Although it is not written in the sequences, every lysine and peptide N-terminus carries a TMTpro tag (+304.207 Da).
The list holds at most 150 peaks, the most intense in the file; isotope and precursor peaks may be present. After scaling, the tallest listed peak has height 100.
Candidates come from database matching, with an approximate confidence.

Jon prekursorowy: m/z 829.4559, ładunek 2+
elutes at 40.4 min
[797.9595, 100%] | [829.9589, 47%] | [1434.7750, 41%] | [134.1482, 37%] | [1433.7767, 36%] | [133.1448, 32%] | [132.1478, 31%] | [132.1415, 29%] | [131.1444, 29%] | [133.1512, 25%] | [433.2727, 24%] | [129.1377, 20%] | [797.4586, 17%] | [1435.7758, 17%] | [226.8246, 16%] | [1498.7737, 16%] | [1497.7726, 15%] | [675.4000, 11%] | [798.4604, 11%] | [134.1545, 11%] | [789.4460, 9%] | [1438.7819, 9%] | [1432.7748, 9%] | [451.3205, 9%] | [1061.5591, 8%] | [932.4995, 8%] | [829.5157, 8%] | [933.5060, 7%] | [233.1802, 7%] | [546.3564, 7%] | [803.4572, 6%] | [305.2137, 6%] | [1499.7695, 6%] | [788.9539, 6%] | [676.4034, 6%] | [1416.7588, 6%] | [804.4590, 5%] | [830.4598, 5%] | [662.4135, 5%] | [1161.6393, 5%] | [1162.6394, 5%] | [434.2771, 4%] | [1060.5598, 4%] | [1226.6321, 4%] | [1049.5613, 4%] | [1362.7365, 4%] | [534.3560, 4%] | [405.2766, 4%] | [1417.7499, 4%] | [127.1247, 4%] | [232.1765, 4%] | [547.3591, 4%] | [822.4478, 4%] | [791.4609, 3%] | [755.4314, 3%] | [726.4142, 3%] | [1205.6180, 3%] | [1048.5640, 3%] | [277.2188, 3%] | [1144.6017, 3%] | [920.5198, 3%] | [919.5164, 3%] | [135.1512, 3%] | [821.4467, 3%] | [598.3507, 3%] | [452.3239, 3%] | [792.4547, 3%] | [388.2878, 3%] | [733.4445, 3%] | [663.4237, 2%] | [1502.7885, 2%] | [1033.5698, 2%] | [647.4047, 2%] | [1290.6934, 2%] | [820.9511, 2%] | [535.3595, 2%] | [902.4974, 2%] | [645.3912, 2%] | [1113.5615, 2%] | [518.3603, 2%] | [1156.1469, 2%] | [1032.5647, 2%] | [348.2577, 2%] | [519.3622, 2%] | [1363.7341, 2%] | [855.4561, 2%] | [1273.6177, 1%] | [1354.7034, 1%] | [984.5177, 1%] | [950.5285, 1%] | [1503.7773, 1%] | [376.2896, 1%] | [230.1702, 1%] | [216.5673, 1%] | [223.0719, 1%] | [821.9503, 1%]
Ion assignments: y1 +K = 451.32 | y2 +M[Oxidation] = 598.35 | y3 +Q = 726.41 | y4 +E = 855.46 | b1 +Q = 433.27 | b2 +L = 546.36 | b3 +E = 675.40 | b4 +Q = 803.46 | b5 +E = 932.50 | b6 +Q = 1060.56 | y2-CH4SO = 534.36 | y3-CH4SO = 662.41 | y4-CH4SO = 791.46 | y5-CH4SO = 919.52 | y6-CH4SO = 1048.56 | y7-CH4SO = 1161.64 | a1 = 405.28 | a2 = 518.36 | a3 = 647.40 | a6 = 1032.56 | precursor-CH4SO++ = 797.46 | precursor-NH3++ = 820.95 | intact tag = 305.21 | tag reporter = 127.12 | tag reporter = 129.14 | tag reporter = 131.14 | tag reporter = 132.14 | tag reporter = 132.15 | tag reporter = 133.14 | tag reporter = 133.15 | tag reporter = 134.15 | tag reporter = 134.15 | tag reporter = 135.15 | b1 iso1 = 434.28 | y1 iso1 = 452.32 | y2-CH4SO iso1 = 535.36 | b2 iso1 = 547.36 | b3 iso1 = 676.40 | b4 iso1 = 804.46 | precursor-NH3++ iso1 = 821.45 | precursor-NH3++ iso2 = 821.95 | y5-CH4SO iso1 = 920.52 | b5 iso1 = 933.51 | y6-CH4SO iso1 = 1049.56 | y7-CH4SO iso1 = 1162.64
Top hit: QLEQEQM[Oxidation]K (99%)
PTMs: oxidation on M7; Calculated monoisotopic mass: 1656.9002 Da; Bonds covered: 7 of 7; Neutral mass: 1656.897 Da; Residues the ladder does not order: none

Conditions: Digestion was done with trypsin. Instrument | Orbitrap Fusion Lumos.